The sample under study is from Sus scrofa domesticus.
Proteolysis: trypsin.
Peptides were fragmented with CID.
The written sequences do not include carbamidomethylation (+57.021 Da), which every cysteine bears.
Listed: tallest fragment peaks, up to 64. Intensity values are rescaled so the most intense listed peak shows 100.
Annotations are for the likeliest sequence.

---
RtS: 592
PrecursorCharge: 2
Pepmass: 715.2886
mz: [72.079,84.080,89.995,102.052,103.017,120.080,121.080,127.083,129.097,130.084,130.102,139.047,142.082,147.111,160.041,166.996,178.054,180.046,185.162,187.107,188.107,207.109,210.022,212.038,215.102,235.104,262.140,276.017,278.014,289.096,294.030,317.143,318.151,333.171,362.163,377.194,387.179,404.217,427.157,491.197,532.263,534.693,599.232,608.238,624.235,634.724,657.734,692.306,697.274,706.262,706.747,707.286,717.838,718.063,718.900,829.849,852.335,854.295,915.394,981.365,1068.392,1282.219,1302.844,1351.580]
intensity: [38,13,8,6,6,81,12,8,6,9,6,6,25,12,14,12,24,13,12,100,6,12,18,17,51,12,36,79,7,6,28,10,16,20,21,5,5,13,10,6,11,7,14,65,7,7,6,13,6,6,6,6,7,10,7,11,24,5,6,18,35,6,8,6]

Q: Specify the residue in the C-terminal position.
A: Lysine (K)

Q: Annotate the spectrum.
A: y1 = 147.11, y2 = 262.14, y3 = 333.17, y4 = 404.22, y5 = 532.26, y6 = 692.31, y7 = 852.34, y8 = 981.37, y8²⁺ = 491.20, y9 = 1068.39, y10²⁺ = 608.24, b2 = 215.10, y1-NH3 = 130.08, y10-H2O²⁺ = 599.23, a2 = 187.11, internal-CQ = 289.10, immonium V = 72.08, immonium K-NH3 = 84.08, immonium F = 120.08

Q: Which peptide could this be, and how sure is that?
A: DVFSECCQAADK (prob. 0.99)